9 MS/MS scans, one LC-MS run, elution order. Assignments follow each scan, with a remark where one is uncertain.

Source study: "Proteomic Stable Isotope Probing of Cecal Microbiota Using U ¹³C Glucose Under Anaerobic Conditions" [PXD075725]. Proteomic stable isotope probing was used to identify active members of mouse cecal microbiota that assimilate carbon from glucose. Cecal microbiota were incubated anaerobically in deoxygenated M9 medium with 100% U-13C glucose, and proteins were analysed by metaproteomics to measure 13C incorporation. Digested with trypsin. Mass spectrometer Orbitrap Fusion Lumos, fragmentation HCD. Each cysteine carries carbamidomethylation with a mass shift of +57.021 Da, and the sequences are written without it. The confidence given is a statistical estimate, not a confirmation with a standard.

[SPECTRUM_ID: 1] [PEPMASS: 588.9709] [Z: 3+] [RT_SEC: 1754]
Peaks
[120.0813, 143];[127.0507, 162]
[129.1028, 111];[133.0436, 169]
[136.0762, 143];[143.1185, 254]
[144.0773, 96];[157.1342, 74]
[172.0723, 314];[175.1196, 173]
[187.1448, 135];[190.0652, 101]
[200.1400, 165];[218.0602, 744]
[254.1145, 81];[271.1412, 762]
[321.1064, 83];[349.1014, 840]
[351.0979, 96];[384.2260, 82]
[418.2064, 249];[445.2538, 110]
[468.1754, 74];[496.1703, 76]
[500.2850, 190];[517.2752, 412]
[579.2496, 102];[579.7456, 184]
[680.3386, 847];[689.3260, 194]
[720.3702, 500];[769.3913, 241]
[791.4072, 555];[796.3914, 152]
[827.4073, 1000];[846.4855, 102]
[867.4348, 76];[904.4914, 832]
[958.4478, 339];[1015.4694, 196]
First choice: NLGPDRDVPAGDIGVGGR
Probability: 0.60
Competing matches: another sequence or form (confidence 0.40)
Observed mass: 1763.891 Da
Ions assigned:
175.1196: y(1)
445.2538: y(5)
769.3913: y(16) 2+
867.4348: b(8)
680.3386: b(14)-H2O 2+
200.1400: a(2)
Probably co-isolated: NGVLAGYPVER, 2+, precursor 587.81. Ions: b(2) 172.0723, b(3) 271.1412, b(4) 384.2260, y(4) 500.2850, y(6) 720.3702, y(7) 791.4072, y(8) 904.4914

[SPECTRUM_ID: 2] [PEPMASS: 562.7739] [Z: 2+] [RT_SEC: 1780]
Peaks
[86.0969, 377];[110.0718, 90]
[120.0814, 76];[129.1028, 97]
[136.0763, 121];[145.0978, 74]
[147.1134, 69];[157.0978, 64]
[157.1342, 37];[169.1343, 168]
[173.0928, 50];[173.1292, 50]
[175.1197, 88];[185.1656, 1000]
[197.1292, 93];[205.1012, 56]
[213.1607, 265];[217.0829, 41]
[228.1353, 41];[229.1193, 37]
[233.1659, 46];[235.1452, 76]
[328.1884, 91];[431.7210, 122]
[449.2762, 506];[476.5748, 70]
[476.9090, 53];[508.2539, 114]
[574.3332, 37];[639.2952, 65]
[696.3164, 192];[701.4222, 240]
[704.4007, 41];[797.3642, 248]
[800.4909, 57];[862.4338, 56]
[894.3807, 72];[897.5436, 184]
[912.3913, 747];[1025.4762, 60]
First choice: VIDTGMGFER
Probability: 0.99
Monoisotopic mass: 1123.5332 Da; Precursor mass error: +0.0 ppm; Observed mass: 1123.533 Da
Ions assigned:
175.1197: y(1)
508.2539: y(4)
639.2952: y(5)
696.3164: y(6)
797.3642: y(7)
912.3913: y(8)
1025.4762: y(9)
213.1607: b(2)
328.1884: b(3)
894.3807: y(8)-H2O
185.1656: a(2)
217.0829: int. DT
229.1193: int. ID
86.0969: Imm-L/I
120.0814: Imm-F
Probably co-isolated: AGVPVGPVLSTK, 2+, precursor 562.84. Ions: y(1) 147.1134, b(3) 228.1353, y(7) 701.4222, y(8) 800.4909, y(9) 897.5436

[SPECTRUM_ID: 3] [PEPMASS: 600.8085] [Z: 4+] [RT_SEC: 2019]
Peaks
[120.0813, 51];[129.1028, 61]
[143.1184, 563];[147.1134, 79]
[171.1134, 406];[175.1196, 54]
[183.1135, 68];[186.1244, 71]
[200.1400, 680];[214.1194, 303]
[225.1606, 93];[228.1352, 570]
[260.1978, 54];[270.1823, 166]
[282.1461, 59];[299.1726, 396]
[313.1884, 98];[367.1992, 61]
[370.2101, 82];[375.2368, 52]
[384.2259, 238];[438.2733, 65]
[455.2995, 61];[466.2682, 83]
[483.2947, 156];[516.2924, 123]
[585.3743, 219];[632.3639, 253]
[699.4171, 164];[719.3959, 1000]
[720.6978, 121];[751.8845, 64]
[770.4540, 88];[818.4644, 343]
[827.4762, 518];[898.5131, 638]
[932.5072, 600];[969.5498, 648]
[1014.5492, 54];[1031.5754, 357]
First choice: AAVPSGASTGVNEALELRDGDKSR
Probability: 0.60
Competing matches: another sequence or form (confidence 0.40)
Observed mass: 2399.205 Da
Ions assigned:
175.1196: y(1)
751.8845: y(13) 2+
Probably co-isolated: AVVNVSGTDVLK, 2+, precursor 601.34. Ions: y(1) 147.1134, b(2) 171.1134, y(2) 260.1978, b(3) 270.1823, b(4) 384.2259, b(5) 483.2947, y(6) 632.3639, y(7) 719.3959, y(8) 818.4644, y(9) 932.5072, y(10) 1031.5754

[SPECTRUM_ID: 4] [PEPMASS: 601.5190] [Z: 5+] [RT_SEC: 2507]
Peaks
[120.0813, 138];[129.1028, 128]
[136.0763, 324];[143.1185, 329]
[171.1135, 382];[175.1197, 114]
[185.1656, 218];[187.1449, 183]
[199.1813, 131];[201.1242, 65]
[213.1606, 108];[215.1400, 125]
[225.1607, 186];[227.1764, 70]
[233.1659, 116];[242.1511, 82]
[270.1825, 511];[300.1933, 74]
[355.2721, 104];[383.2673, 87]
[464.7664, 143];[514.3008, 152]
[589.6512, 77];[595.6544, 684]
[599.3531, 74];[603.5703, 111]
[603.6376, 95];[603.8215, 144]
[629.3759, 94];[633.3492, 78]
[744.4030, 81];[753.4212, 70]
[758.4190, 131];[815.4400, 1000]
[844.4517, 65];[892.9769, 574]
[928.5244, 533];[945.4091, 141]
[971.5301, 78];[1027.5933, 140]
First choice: LTNGKEVNSYIPGEGHNLQEHSIVLVR
Probability: 0.60
Competing matches: another sequence or form (confidence 0.40)
Observed mass: 3002.559 Da
Ions assigned:
175.1197: y(1)
844.4517: y(15) 2+
892.9769: y(16) 2+
595.6544: y(16) 3+
633.3492: y(17) 3+
215.1400: b(2)
514.3008: b(5)
187.1449: a(2)
300.1933: int. SIV
136.0763: Imm-Y

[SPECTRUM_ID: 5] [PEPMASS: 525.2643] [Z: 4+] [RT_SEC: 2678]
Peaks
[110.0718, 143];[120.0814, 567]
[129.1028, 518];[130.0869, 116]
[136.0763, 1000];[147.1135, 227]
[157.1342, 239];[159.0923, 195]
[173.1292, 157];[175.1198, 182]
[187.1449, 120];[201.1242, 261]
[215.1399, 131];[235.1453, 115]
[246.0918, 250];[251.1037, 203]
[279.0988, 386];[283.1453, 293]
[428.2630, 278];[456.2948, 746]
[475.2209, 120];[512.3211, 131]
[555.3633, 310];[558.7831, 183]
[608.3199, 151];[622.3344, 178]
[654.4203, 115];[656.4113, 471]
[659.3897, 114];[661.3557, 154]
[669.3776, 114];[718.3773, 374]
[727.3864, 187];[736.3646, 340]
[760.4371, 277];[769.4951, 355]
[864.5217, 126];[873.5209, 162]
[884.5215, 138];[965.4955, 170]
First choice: LASYADVYVNDAFGTAHRK
Probability: 0.60
Competing matches: another sequence or form (confidence 0.40)
Observed mass: 2097.028 Da
Ions assigned:
147.1135: y(1)
669.3776: y(6)
558.7831: y(10) 2+
608.3199: y(11) 2+
129.1028: y(1)-H2O
130.0869: y(1)-NH3
157.1342: a(2)
110.0718: Imm-H
120.0814: Imm-F
136.0763: Imm-Y

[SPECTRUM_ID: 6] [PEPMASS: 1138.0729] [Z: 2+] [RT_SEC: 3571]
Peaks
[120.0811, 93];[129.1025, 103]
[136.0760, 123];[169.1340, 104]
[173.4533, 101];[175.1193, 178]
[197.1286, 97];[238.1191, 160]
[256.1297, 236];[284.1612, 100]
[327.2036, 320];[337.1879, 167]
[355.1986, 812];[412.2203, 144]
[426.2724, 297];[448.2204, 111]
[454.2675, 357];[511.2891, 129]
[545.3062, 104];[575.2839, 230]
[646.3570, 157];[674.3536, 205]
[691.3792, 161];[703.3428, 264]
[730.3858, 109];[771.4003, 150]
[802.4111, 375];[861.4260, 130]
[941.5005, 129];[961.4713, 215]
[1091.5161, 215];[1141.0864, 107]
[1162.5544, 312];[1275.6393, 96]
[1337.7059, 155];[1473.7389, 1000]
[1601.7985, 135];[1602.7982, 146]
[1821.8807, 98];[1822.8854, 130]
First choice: VPSAVGYQPTLATEMGQLQER
Probability: 0.99
Monoisotopic mass: 2274.1314 Da; Precursor mass error: -0.1 ppm; Observed mass: 2274.131 Da
Ions assigned:
175.1193: y(1)
545.3062: y(4)
730.3858: y(6)
861.4260: y(7)
1091.5161: y(9)
1162.5544: y(10)
1275.6393: y(11)
1473.7389: y(13)
1601.7985: y(14)
1821.8807: y(16)
197.1286: b(2)
284.1612: b(3)
355.1986: b(4)
454.2675: b(5)
511.2891: b(6)
674.3536: b(7)
802.4111: b(8)
1602.7982: b(16)
337.1879: b(4)-H2O
169.1340: a(2)
327.2036: a(4)
426.2724: a(5)
646.3570: a(7)
238.1191: int. PSA-H2O
256.1297: int. PSA
412.2203: int. PSAVG
448.2204: int. VGYQ
575.2839: int. PSAVGY
136.0760: Imm-Y
1822.8854: y(16) isotope

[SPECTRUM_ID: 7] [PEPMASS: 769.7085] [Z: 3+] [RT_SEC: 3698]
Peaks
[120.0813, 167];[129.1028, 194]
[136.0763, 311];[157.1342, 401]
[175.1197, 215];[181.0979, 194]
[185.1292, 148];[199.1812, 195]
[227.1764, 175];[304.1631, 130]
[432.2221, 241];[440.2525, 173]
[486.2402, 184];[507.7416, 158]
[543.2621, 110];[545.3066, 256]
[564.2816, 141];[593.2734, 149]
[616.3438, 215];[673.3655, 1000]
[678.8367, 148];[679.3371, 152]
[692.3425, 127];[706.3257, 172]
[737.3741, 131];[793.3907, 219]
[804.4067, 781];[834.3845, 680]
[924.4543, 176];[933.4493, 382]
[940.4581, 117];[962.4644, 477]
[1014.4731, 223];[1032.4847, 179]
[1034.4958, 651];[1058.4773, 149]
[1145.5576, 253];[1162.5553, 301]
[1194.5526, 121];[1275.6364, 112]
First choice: MPSAVGYQPTLQTEMGALQER
Probability: 0.99
Monoisotopic mass: 2306.1035 Da; Precursor mass error: +0.1 ppm; Observed mass: 2306.104 Da
Ions assigned:
175.1197: y(1)
304.1631: y(2)
432.2221: y(3)
545.3066: y(4)
616.3438: y(5)
673.3655: y(6)
804.4067: y(7)
933.4493: y(8)
1034.4958: y(9)
1162.5553: y(10)
1275.6364: y(11)
737.3741: y(13) 2+
486.2402: b(5)
543.2621: b(6)
706.3257: b(7)
834.3845: b(8)
1032.4847: b(10)
1014.4731: b(10)-H2O
157.1342: int. AL-CO
185.1292: int. AL
440.2525: int. QPTL
136.0763: Imm-Y

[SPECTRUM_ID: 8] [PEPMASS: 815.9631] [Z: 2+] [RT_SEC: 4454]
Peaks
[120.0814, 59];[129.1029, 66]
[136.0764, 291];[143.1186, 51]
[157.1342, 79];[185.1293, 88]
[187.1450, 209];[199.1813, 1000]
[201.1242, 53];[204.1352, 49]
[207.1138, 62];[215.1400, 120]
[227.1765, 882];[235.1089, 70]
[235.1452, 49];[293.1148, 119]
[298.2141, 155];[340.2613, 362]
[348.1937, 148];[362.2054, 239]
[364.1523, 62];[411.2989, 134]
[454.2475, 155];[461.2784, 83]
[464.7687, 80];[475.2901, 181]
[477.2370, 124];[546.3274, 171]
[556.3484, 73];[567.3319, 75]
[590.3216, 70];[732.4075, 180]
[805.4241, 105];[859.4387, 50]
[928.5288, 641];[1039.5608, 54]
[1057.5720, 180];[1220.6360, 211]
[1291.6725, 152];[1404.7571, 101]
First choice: IILAYEPVWAIGTGK
Probability: 0.90
Competing matches: LILAYEPVWAIGTGK (confidence 0.10)
The sequence fits with Ile and with Leu.
Monoisotopic mass: 1629.9130 Da; Precursor mass error: -0.8 ppm; Observed mass: 1629.912 Da
Ions assigned, assuming the first:
204.1352: y(2)
362.2054: y(4)
475.2901: y(5)
546.3274: y(6)
732.4075: y(7)
928.5288: y(9)
464.7687: y(9) 2+
1057.5720: y(10)
1220.6360: y(11)
1291.6725: y(12)
1404.7571: y(13)
227.1765: b(2)
340.2613: b(3)
411.2989: b(4)
129.1029: y(1)-H2O
1039.5608: y(10)-H2O
556.3484: b(5)-H2O
199.1813: a(2)
157.1342: int. LA-CO
185.1293: int. LA
207.1138: int. AY-CO
235.1089: int. AY
293.1148: int. YE
298.2141: int. ILA
348.1937: int. LAY
364.1523: int. AYE
454.2475: int. PVWA
461.2784: int. ILAY
477.2370: int. LAYE
567.3319: int. PVWAI
136.0764: Imm-Y

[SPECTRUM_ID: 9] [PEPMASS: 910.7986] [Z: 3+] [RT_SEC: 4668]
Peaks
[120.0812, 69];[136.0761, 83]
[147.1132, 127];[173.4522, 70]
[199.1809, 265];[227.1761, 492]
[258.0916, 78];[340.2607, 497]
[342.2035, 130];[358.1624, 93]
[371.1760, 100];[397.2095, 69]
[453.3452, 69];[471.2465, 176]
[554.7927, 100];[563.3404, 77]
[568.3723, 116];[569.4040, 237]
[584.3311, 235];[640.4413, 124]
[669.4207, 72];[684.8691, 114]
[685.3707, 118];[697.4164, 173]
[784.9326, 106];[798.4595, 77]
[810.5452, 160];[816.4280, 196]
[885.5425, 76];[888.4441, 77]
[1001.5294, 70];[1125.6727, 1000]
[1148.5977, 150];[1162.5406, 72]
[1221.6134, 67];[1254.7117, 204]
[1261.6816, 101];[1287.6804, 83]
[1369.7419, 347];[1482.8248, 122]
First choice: GLSTAVGDEGGFAPALDGTEDALNVIIK
Probability: 0.60
Competing matches: another sequence or form (confidence 0.40)
Observed mass: 2729.374 Da
Ions assigned:
147.1132: y(1)
885.5425: y(8)
1287.6804: y(12)
784.9326: y(15) 2+
1162.5406: b(13)
120.0812: Imm-F
Probably co-isolated: LLLLDEPSMGLAPILVK, 2+, precursor 911.54. Ions: b(2) 227.1761, b(3) 340.2607, b(4) 453.3452, b(5) 568.3723, y(5) 569.4040, y(6) 640.4413, b(6) 697.4164, y(8) 810.5452, y(11) 1125.6727, y(12) 1254.7117, y(13) 1369.7419, y(14) 1482.8248